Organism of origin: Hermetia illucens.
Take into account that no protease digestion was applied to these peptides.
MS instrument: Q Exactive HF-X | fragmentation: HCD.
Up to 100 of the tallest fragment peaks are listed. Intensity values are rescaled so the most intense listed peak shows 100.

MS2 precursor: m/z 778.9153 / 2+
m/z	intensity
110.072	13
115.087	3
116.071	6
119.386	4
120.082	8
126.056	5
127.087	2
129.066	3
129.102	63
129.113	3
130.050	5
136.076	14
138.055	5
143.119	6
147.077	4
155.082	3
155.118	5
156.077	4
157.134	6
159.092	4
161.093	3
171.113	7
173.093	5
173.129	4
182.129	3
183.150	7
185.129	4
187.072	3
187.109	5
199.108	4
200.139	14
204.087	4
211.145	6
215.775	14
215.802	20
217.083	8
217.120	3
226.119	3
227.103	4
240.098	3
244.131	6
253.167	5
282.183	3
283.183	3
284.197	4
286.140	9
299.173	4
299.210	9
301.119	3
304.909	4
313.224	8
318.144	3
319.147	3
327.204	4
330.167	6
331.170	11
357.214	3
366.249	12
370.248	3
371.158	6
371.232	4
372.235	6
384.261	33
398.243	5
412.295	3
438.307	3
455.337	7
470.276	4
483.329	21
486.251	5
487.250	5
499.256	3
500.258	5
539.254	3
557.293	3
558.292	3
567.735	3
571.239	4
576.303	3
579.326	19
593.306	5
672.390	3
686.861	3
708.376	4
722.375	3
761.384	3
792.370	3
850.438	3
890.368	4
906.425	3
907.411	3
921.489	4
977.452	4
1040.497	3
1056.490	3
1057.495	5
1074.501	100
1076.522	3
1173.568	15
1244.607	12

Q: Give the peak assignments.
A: y6 792.370, y8 977.452, y9 1074.501, y10 1173.568, y11 1244.607, y12^2+ 686.861, y13^2+ 722.375, b2 185.129, b3 313.224, b4 384.261, b5 483.329, y9-H2O 1056.490, b4-H2O 366.249, a2 157.134, a5 455.337, int. KAV 299.210, int. AKAV 370.248, immonium F 120.082, immonium R 129.113, immonium Y 136.076

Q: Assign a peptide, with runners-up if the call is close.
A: LAKAVPANGYRSYF (99%)

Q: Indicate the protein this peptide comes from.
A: Alpha-mannosidase (HERILL_LOCUS8991, A0A7R8USG3), residues 566 to 579.

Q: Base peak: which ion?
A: The peak at m/z 1074.501 belongs to y9, i.e. the last 9 residues (PANGYRSYF), charge 1+.

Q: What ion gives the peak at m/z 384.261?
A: For m/z 384.261, the assignment is b4: the first 4 residues (LAKA), charge 1+.